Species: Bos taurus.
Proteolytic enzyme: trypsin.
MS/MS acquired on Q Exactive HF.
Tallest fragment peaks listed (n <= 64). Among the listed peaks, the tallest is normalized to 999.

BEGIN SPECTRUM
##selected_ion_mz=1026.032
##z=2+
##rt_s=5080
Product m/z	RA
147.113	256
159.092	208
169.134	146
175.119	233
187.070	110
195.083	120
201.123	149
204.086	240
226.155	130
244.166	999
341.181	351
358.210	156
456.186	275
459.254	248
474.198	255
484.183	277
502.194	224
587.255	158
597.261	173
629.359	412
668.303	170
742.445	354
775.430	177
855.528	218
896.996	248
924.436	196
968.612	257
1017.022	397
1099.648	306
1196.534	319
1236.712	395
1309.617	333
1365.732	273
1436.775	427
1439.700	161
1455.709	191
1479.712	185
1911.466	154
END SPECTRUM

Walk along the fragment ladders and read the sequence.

The uncharged mass of the precursor at m/z 1026.032 (2+) is 2050.049 Da.

y ladder, starting at 19.018 for water plus a proton, read from the C-terminus:
y1 147.113: +128.095 = K
y2 244.166: +97.053 = P
y3 358.210: +114.044 = N
y4 459.254: +101.044 = T
y6 629.359: +170.105 = perhaps A + V, or G + L/I (order unknown)
y7 742.445: +113.086 = L/I
y8 855.528: +113.083 = L/I
y9 968.612: +113.084 = L/I
y10 1099.648: +131.036 = M
y11 1236.712: +137.064 = H
y13 1436.775: +200.063 = perhaps A + E (order unknown)
Remainder from the last y ion to MH+: 614.28 = a gap, left open

b series (read from the N-terminus; start 1.007, a proton):
b ion 502.194: +501.187 = a gap, left open
b ion 1196.534: +694.340 = a gap, left open
b ion 1309.617: +113.083 = L/I
b ion 1479.712: +170.095 = perhaps A + V, or G + L/I (order unknown)

Joining the ladders at b 502.194 and y 1436.775: 113.09 = L/I
Joining the ladders at b 1479.712 and y 629.359: 57.01 = G
Joining the ladders at b 1479.712 and y 459.254: 113.10 = L/I

Together the steps give (501.187 Da)L(200.063 Da)HMLLLGLTNPK, with each open stretch written as its mass. Leu and Ile weigh the same, so both are written L.

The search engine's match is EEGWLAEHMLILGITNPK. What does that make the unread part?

- EEGW: calculated 501.186, observed 501.187
- AE: calculated 200.080, observed 200.063
Peptide mass: 2050.056 Da (calculated).

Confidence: 0.99
Assigned peaks: 147.113: y1; 159.092: imm(W); 187.070: internal-EG; 226.155: y2-H2O; 244.166: y2; 341.181: y3-NH3; 358.210: y3; 459.254: y4; 474.198: a4; 484.183: b4-H2O; 502.194: b4; 597.261: b5-H2O; 629.359: y6; 668.303: b6-H2O; 742.445: y7; 775.430: y14++; 855.528: y8; 896.996: y16++; 968.612: y9; 1017.022: prec-H2O++; 1099.648: y10; 1196.534: b10; 1236.712: y11; 1309.617: b11; 1365.732: y12; 1436.775: y13; 1479.712: b13